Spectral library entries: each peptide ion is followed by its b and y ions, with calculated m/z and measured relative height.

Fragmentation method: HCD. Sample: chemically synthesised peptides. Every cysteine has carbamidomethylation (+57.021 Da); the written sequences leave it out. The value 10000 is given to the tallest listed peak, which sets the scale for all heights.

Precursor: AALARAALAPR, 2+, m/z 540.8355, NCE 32
> 143.081 1300 (b2)
> 175.119 3101 (y1)
> 256.166 1600 (b3)
> 272.172 2200 (y2)
> 327.203 300 (b4)
> 343.209 1600 (y3)
> 369.735 500 (b8²⁺)
> 377.738 300 (y7²⁺)
> 413.256 400 (y8²⁺)
> 456.293 900 (y4)
> 469.798 400 (y9²⁺)
> 483.304 1300 (b5)
> 505.317 500 (y10²⁺)
> 527.330 2000 (y5)
> 598.367 4600 (y6)
> 625.378 1000 (b7)
> 738.462 2800 (b8)
> 809.499 10000 (b9)
> 906.552 1700 (b10)

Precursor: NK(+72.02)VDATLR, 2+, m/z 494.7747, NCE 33
> 175.119 5576 (y1)
> 288.203 346 (y2)
> 315.166 4670 (b2)
> 337.695 554 (y6²⁺)
> 389.251 791 (y3)
> 437.753 1545 (y7²⁺)
> 460.288 395 (y4)
> 674.383 10000 (y6)
> 874.499 1805 (y7)

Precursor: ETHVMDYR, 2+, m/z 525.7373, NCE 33
> 175.119 737 (y1)
> 231.098 76 (b2)
> 338.182 10000 (y2)
> 368.156 1556 (b3)
> 410.692 2325 (y6²⁺)
> 453.209 543 (y3)
> 461.216 427 (y7²⁺)
> 467.225 507 (b4)
> 584.250 3313 (y4)
> 598.265 71 (b5)
> 683.318 3611 (y5)
> 713.292 493 (b6)
> 820.377 1027 (y6)
> 876.356 19 (b7)
> 921.425 98 (y7)

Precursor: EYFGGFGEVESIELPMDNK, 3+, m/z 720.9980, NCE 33
> 147.113 2189 (y1)
> 261.156 1848 (y2)
> 293.113 973 (b2)
> 302.642 1044 (y5²⁺)
> 376.183 1461 (y3)
> 497.203 426 (b4)
> 507.223 723 (y4)
> 604.276 10000 (y5)
> 701.293 579 (b6)
> 717.360 2032 (y6)
> 846.403 2369 (y7)
> 887.357 930 (b8)
> 986.425 558 (b9)
> 1046.519 1361 (y9)

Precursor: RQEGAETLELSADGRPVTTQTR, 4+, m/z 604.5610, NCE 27
> 175.119 263 (y1)
> 336.159 132 (b6²⁺)
> 386.683 1053 (b7²⁺)
> 414.210 132 (b3)
> 443.225 526 (b8²⁺)
> 467.920 263 (y13³⁺)
> 507.746 1448 (b9²⁺)
> 508.286 2106 (y9²⁺)
> 542.268 658 (b5)
> 548.629 132 (y15³⁺)
> 564.288 526 (b10²⁺)
> 565.799 2632 (y10²⁺)
> 601.318 4473 (y11²⁺)
> 606.321 132 (y5)
> 607.804 263 (b11²⁺)
> 625.325 263 (y17³⁺)
> 644.834 10000 (y12²⁺)
> 671.311 1578 (b6)
> 701.376 6055 (y13²⁺)
> 765.897 5791 (y14²⁺)
> 772.358 3027 (b7)
> 802.442 263 (y7)
> 822.439 921 (y15²⁺)
> 872.963 263 (y16²⁺)
> 885.442 1316 (b8)
> 1014.485 2500 (b9)

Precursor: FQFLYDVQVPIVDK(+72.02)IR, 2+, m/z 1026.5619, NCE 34
> 175.119 1516 (y1)
> 276.134 7290 (b2)
> 288.203 315 (y2)
> 423.203 3755 (b3)
> 488.319 2625 (y3)
> 536.287 417 (b4)
> 603.346 765 (y4)
> 702.414 464 (y5)
> 814.377 111 (b6)
> 912.551 10000 (y7)
> 913.445 167 (b7)
> 1011.620 2607 (y8)
> 1139.678 3489 (y9)
> 1238.747 3118 (y10)
> 1353.774 3616 (y11)
> 1516.837 3447 (y12)
> 1629.921 978 (y13)
> 1776.990 657 (y14)

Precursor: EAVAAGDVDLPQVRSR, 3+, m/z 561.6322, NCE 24
> 201.087 1300 (b2)
> 300.155 700 (b3)
> 371.193 300 (b4)
> 371.720 100 (y6²⁺)
> 428.262 1400 (y7²⁺)
> 442.230 200 (b5)
> 485.775 600 (y8²⁺)
> 535.309 1200 (y9²⁺)
> 592.823 800 (y10²⁺)
> 621.333 10000 (y11²⁺)
> 656.852 7900 (y12²⁺)
> 692.371 7798 (y13²⁺)
> 741.905 2200 (y14²⁺)
> 777.423 200 (y15²⁺)

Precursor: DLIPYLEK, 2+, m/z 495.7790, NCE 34
> 147.113 1051 (y1)
> 229.118 6147 (b2)
> 276.155 1466 (y2)
> 325.181 684 (y5²⁺)
> 342.202 204 (b3)
> 381.723 69 (y6²⁺)
> 389.239 2703 (y3)
> 552.303 1398 (y4)
> 649.356 10000 (y5)
> 762.440 2108 (y6)

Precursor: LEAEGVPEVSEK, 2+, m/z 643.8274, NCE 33
> 147.113 682 (y1)
> 243.134 4902 (b2)
> 276.155 261 (y2)
> 314.171 1268 (b3)
> 344.679 172 (y6²⁺)
> 363.187 1294 (y3)
> 443.214 212 (b4)
> 462.256 1147 (y4)
> 500.235 270 (b5)
> 591.298 207 (y5)
> 599.304 126 (b6)
> 688.351 10000 (y6)
> 787.420 421 (y7)
> 844.441 2979 (y8)
> 973.484 1316 (y9)
> 1044.521 4255 (y10)
> 1173.563 492 (y11)

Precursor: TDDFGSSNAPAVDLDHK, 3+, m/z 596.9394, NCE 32
> 147.113 400 (y1)
> 217.082 3899 (b2)
> 284.172 3000 (y2)
> 332.109 4600 (b3)
> 363.693 200 (y6²⁺)
> 399.211 700 (y7²⁺)
> 447.738 3799 (y8²⁺)
> 479.177 400 (b4)
> 483.256 500 (y9²⁺)
> 512.283 1100 (y4)
> 536.199 400 (b5)
> 540.278 200 (y10²⁺)
> 583.794 300 (y11²⁺)
> 623.231 300 (b6)
> 627.310 2600 (y5)
> 655.820 900 (y13²⁺)
> 710.263 300 (b7)
> 726.378 2000 (y6)
> 729.355 400 (y14²⁺)
> 786.868 300 (y15²⁺)
> 797.415 2100 (y7)
> 824.306 600 (b8)
> 894.468 10000 (y8)
> 965.505 1100 (y9)
> 1079.548 600 (y10)
> 1166.580 300 (y11)
> 1253.612 100 (y12)
> 1310.634 300 (y13)